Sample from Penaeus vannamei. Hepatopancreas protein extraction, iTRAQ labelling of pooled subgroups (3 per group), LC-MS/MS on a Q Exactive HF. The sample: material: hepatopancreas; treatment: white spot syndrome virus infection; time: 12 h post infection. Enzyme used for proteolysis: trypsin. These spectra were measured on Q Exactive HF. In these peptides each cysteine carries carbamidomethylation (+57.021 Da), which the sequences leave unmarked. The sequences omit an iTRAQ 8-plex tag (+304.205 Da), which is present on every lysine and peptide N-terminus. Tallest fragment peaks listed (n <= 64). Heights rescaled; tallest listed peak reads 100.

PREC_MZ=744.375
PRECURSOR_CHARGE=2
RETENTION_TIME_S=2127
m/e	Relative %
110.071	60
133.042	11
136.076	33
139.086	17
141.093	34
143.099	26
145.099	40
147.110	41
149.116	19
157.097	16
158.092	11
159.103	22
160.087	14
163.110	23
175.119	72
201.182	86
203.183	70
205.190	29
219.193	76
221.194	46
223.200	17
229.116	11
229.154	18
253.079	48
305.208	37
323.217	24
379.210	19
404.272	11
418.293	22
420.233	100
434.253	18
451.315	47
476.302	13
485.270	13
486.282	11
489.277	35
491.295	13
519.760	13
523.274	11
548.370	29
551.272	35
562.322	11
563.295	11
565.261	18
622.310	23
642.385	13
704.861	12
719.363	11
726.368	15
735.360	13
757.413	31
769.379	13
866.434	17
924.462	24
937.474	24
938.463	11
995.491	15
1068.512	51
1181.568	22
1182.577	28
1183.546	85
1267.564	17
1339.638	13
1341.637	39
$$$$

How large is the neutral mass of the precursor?
The value is 1486.735 Da, the product of (m/z − 1.00728) and 2.

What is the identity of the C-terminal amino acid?
Arginine, i.e. R.

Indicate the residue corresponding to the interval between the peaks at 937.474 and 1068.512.
For a gap of 131.038, the match is methionine (M), with residue mass 131.040.

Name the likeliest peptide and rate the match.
{"DMAFTEGSGIR": "99%"}

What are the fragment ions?
b(1) = 420.233, y(1) = 175.119, y(10) = 1068.512, b(2) = 551.272, y(5) = 489.277, y(9) = 937.474, b(3) = 622.310, y(8) = 866.434, precursor-H2O++ = 735.360, b(4) = 769.379, y(7) = 719.363, y(1)-NH3 = 158.092, a(2) = 523.274

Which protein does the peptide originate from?
Aminopeptidase (C7M84_014558, A0A423ST31), residues 850 to 860.

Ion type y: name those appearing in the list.
y1, y5, y7, y8, y9 and y10.

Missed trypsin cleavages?
No missed sites.

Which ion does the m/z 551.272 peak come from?
The peak at m/z 551.272 belongs to b(2), i.e. the first 2 residues (DM), charge 1+.